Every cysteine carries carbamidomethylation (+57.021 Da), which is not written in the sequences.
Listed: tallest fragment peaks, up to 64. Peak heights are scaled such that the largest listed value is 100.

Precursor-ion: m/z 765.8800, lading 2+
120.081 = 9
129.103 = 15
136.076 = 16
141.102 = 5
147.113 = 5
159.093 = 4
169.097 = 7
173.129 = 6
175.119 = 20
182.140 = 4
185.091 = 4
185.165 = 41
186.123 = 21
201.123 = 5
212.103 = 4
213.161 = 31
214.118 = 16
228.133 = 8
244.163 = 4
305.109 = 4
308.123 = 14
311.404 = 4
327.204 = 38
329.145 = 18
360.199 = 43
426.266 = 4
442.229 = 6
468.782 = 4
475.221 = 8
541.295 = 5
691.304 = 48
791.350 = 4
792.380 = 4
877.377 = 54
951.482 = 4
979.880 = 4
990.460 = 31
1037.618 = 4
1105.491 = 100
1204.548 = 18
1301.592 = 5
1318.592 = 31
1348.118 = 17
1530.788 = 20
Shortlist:
  VLNVDLWSEDGQR: 99%
Mods: none
Molecular formula: C66H103N19O23
Calculated mass: 1529.7474 Da
Precursor error: -1.3 ppm
Intensity explained: 77%
Measured neutral mass: 1529.745 Da
Cleavage: one end was not made by the enzyme
Order taken from the database: V1-L2, S8-E9, G11-Q12
Fragment ions: W immonium = 159.09, y1 = 175.12, a2 = 185.17, internal NV-CO = 186.12, b2 = 213.16, internal NV = 214.12, internal LN = 228.13, b3 = 327.20, internal NVD = 329.15, y3 = 360.20, b4 = 426.27, internal LNVD = 442.23, y4 = 475.22, b5 = 541.30, y6 = 691.30, y7 = 877.38, y8 = 990.46, y9 = 1105.49, y10 = 1204.55, y11-NH3 = 1301.59, y11 = 1318.59

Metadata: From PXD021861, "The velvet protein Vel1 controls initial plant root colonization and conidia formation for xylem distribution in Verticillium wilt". The sample originates from Verticillium dahliae JR2. Sample conditions: strain: JR2; material: mycelium; medium: potato dextrose medium; time: 72 h growth; extract: GFP-Trap affinity pull-down. Proteolysis was carried out with trypsin. Acquisition was done on Q Exactive HF. The software merged each recognised isotope cluster into one peak at charge 1.